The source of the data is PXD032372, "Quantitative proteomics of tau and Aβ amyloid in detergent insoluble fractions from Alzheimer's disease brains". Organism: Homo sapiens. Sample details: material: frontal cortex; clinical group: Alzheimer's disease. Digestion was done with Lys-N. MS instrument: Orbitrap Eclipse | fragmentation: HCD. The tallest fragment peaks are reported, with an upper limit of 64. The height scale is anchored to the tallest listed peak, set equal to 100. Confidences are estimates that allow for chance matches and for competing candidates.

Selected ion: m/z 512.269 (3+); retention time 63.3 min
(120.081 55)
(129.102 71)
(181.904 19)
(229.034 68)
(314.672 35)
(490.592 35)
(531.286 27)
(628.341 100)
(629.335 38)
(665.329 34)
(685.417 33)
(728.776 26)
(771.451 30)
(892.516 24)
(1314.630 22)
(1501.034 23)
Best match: KFM[+15.9949]ELLEPLNER, highly likely, 90%
Molecular formula: C68H111N17O21S; Monoisotopic mass: 1533.7861 Da; Explained intensity: 39%; Backbone bonds with an ion: 3 of 11; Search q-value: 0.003; Protein match: Spectrin beta chain, non-erythrocytic 1 (SPTBN1, Q01082); Residues: 1466-1477; Order taken from the database: K1-L5, L6-E7, L9-R12
Identified fragments: 120.081: imm F | 314.672: y5^2 | 531.286: y4 | 628.341: y5 | 665.329: b5